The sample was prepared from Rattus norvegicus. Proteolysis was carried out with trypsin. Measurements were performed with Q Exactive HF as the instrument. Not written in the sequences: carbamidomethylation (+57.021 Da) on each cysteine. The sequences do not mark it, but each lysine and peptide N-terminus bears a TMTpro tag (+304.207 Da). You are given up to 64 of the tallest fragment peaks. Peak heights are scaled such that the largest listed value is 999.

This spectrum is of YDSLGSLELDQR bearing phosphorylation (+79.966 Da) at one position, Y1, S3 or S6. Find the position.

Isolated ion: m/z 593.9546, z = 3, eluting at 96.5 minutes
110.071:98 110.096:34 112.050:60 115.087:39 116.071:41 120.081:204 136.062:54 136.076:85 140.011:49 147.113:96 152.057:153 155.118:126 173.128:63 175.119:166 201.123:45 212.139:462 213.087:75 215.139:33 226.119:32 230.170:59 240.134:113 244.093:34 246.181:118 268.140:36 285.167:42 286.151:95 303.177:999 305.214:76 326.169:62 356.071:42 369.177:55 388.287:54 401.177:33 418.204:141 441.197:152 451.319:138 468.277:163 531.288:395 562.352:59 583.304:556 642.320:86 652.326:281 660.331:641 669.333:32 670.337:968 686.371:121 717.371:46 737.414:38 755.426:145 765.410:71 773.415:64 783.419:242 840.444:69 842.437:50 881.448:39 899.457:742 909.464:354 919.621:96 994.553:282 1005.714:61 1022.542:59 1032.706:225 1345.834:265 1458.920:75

Putting the modification on S6 matches b3+ at 670.337, b4+ at 783.419 and b5+ at 840.444; putting it on S3 does not. For b2+ at 583.304, b3+ at 670.337 and b4+ at 783.419, S6 gives a match and placement on Y1 gives none. The modification is on S6: YDSLGS[Phospho]LELDQR.

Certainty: 99%
Labelled peaks: 136.076 is immonium Y, 173.128 is int SL-CO, 175.119 is y1+, 201.123 is int SL, 244.093 is int DQ, 285.167 is y2-H2O+, 286.151 is y2-NH3+, 303.177 is y2+, 305.214 is whole tag, 401.177 is y3-NH3+, 418.204 is y3+, 468.277 is b1+, 531.288 is y4+, 583.304 is b2+, 642.320 is y5-H2O+, 652.326 is b3-H2O+, 660.331 is y5+, 670.337 is b3+, 755.426 is a4+, 765.410 is b4-H2O+, 773.415 is y6+, 783.419 is b4+, 840.444 is b5+, 842.437 is y7-H3PO4+, 899.457 is y8-H3PO4+, 909.464 is b6-H3PO4+, 1022.542 is b7-H3PO4+